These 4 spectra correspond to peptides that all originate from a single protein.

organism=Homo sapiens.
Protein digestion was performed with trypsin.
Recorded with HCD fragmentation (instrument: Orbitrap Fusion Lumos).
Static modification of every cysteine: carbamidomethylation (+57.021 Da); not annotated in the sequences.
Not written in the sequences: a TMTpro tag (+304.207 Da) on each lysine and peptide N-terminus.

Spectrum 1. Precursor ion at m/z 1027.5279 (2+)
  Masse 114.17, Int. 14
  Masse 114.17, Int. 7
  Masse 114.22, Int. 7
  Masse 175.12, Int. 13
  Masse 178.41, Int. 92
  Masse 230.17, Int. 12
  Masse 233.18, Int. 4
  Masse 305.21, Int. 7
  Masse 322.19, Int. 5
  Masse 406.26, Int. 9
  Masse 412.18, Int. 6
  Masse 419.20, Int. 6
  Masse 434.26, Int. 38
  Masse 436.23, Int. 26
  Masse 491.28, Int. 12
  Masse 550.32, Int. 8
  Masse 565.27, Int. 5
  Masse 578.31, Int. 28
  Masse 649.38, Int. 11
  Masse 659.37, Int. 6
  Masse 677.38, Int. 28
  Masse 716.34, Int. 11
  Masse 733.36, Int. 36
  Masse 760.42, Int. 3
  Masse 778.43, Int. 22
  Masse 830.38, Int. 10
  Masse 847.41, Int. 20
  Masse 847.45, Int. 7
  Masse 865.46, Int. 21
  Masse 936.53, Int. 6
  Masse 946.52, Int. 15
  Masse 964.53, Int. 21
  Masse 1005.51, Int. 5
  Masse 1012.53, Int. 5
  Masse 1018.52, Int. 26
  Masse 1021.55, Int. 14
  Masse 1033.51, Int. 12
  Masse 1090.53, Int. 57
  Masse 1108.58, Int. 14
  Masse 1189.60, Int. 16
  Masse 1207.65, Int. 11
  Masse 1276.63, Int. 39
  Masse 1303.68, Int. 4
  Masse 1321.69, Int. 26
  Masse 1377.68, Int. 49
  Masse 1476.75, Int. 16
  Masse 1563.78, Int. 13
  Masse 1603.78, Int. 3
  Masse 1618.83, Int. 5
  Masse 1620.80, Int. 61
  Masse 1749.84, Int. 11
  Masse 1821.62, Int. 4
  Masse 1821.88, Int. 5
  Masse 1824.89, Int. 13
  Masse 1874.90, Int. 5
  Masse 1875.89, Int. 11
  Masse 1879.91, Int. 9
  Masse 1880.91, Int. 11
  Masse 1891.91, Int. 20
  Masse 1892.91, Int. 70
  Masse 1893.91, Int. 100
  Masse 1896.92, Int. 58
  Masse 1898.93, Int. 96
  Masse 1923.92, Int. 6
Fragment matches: 175.12 is y1 +R, 322.19 is y2 +F, 436.23 is y3 +N, 565.27 is y4 +E, 733.36 is y6 +PA, 847.41 is y7 +N, 1033.51 is y9 +SV, 1090.53 is y10 +G, 1189.60 is y11 +V, 1276.63 is y12 +S, 1377.68 is y13 +T, 1476.75 is y14 +V, 1563.78 is y15 +S, 1620.80 is y16 +G, 434.26 is b1 +E, 491.28 is b2 +G, 578.31 is b3 +S, 677.38 is b4 +V, 778.43 is b5 +T, 865.46 is b6 +S, 964.53 is b7 +V, 1021.55 is b8 +G, 1108.58 is b9 +S, 1207.65 is b10 +V, 1321.69 is b11 +N, 1618.83 is b14 +PAE, 419.20 is y3-17, 716.34 is y6-17, 830.38 is y7-17, 1603.78 is y16-17, 659.37 is b4-18, 760.42 is b5-18, 847.45 is b6-18, 946.52 is b7-18, 1303.68 is b11-18, 406.26 is a1, 550.32 is a3, 649.38 is a4, 936.53 is a7, 1018.52 is prec-18^2+, 412.18 is int NPAE, 305.21 is intact tag
Candidates, best first: {"EGSVTSVGSVNPAENFR": "99%"}

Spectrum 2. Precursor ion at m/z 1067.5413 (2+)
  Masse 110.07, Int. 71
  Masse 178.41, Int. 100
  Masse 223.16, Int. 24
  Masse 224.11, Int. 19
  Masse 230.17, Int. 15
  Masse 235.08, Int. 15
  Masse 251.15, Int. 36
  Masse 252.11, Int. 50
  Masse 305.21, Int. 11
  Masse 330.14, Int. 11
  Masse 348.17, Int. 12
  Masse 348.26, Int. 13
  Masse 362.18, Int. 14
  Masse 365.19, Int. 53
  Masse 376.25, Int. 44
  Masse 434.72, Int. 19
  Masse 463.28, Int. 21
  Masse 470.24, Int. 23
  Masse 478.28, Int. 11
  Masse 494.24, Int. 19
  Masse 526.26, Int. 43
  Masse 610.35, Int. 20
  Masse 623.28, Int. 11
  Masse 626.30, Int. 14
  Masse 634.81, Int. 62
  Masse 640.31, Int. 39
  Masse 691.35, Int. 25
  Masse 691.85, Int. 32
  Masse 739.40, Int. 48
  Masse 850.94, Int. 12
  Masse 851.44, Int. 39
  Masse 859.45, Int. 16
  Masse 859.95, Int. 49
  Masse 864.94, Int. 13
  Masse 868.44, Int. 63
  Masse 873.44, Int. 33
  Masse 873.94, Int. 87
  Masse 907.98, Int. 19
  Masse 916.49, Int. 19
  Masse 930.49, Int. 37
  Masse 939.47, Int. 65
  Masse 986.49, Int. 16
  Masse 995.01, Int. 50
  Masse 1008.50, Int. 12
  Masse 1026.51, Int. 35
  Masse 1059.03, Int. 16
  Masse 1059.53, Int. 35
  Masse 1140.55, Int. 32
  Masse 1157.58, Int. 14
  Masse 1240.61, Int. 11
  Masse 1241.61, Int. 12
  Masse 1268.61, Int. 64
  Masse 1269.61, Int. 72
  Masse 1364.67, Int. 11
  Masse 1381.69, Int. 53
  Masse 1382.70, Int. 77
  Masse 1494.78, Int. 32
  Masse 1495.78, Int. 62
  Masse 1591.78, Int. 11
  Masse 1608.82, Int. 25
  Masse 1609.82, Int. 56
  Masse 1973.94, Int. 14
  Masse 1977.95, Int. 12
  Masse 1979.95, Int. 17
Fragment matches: 526.26 is y4, 640.31 is y5 +N, 376.25 is b1 +A, 463.28 is b2 +S, 610.35 is b3 +F, 739.40 is b4 +E, 868.44 is b5 +E, 939.47 is b6 +A, 1026.51 is b7 +S, 1140.55 is b8 +N, 1268.61 is b9 +Q, 1381.69 is b10 +L, 1494.78 is b11 +I, 1608.82 is b12 +N, 873.44 is b13^2+ +H, 623.28 is y5-17, 1008.50 is b7-18, 1364.67 is b10-17, 1591.78 is b12-17, 864.94 is b13-17^2+, 348.26 is a1, 1240.61 is a9, 1059.03 is prec-17^2+, 330.14 is int SNQ, 365.19 is int INH, 478.28 is int LINH, 494.24 is int NHIE, 110.07 is H immonium, 305.21 is intact tag, 1059.53 is prec-17^2+ M+1, 1241.61 is a9 M+1, 1269.61 is b9 M+1, 1382.70 is b10 M+1
Candidates, best first: {"ASFEEASNQLINHIEQ": "99%"}

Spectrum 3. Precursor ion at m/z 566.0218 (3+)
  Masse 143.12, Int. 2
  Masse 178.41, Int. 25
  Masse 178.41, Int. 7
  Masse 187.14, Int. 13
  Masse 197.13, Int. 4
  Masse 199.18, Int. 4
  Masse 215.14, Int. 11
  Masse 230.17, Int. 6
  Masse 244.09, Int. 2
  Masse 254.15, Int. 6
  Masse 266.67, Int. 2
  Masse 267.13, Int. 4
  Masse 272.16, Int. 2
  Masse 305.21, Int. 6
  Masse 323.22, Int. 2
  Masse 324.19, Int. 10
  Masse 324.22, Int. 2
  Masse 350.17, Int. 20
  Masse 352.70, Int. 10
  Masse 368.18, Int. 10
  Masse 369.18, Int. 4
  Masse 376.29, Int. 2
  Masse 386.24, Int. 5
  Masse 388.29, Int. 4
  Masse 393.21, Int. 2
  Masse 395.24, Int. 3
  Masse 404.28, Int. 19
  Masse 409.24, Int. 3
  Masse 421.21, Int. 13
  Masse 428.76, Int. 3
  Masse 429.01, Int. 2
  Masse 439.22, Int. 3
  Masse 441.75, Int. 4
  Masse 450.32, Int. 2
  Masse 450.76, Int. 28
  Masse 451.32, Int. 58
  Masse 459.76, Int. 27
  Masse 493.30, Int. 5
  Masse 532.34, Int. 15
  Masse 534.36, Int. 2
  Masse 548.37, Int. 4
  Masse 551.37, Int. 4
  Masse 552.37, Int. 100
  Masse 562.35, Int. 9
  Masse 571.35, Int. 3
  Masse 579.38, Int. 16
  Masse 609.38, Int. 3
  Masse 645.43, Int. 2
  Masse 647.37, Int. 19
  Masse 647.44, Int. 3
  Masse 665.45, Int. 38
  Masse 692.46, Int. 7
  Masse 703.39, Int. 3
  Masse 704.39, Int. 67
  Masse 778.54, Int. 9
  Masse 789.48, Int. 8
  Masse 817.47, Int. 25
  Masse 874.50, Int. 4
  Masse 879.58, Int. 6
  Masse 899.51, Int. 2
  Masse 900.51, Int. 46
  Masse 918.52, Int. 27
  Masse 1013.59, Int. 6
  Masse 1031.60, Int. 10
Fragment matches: 451.32 is y1 +K, 552.37 is y2 +T, 665.45 is y3 +I, 778.54 is y4 +L, 879.58 is y5 +T, 404.28 is b1 +V, 532.34 is b2 +Q, 647.37 is b3 +D, 704.39 is b4 +G, 817.47 is b5 +I, 918.52 is b6 +T, 1031.60 is b7 +L, 534.36 is y2-18, 647.44 is y3-18, 324.22 is y3-18^2+, 900.51 is b6-18, 1013.59 is b7-18, 376.29 is a1, 789.48 is a5, 187.14 is int IT-28, 197.13 is int IT-18, 215.14 is int IT, 244.09 is int QD, 254.15 is int GIT-18, 272.16 is int GIT, 305.21 is intact tag
Candidates, best first: {"VQDGITLITK": "99%"}

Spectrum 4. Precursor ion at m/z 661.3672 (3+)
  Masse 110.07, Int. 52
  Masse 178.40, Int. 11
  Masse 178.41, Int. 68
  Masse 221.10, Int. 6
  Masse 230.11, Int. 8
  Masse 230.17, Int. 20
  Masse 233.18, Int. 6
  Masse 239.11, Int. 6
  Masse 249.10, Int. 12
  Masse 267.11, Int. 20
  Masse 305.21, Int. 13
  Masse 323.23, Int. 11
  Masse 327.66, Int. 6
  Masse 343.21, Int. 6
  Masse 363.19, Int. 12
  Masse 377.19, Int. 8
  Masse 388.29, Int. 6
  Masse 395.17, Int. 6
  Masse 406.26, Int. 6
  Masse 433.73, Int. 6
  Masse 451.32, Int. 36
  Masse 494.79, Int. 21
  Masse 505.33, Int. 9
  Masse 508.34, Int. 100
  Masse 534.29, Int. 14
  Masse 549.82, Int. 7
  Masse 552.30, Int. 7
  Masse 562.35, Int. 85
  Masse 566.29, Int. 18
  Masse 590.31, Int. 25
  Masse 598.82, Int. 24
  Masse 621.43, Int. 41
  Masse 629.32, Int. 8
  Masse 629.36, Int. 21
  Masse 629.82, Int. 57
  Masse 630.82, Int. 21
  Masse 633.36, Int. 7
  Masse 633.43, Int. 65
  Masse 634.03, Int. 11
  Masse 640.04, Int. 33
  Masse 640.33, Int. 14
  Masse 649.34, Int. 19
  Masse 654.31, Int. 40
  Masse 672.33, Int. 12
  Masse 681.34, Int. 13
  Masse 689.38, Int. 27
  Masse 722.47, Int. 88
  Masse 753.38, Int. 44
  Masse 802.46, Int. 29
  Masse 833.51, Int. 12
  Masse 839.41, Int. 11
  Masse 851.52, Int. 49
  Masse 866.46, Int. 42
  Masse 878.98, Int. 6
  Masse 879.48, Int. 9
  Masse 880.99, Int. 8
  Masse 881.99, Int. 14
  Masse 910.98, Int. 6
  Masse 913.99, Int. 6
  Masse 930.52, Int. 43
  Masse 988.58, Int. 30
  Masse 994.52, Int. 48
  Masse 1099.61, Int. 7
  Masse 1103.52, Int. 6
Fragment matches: 451.32 is y1 +K, 508.34 is y2 +G, 621.43 is y3 +I, 722.47 is y4 +T, 851.52 is y5 +E, 988.58 is y6 +H, 494.79 is y6^2+, 654.31 is b3 +SM[Oxidation]D, 753.38 is b4 +V, 866.46 is b5 +I, 994.52 is b6 +Q, 566.29 is b7^2+ +H, 630.82 is b8^2+ +E, 681.34 is b9^2+ +T, 833.51 is y5-18, 1099.61 is y7-17, 549.82 is y7-18^2+, 590.31 is b3-64, 689.38 is b4-64, 802.46 is b5-64, 930.52 is b6-64, 672.33 is b9-18^2+, 640.04 is prec-64^3+, 239.11 is int HE-28, 249.10 is int HE-18, 267.11 is int HE, 395.17 is int QHE, 110.07 is H immonium, 305.21 is intact tag
Candidates, best first: {"SM[Oxidation]DVIQHETIGK": "99%"}

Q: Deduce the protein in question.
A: X-ray repair cross-complementing protein 5 (XRCC5, P13010).

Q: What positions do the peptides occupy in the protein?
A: SMDVIQHETIGK (114-125), EGSVTSVGSVNPAENFR (583-599), ASFEEASNQLINHIEQ (607-622), VQDGITLITK (679-688).

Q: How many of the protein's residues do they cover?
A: They cover 8% of the protein, 55 of its 732 residues.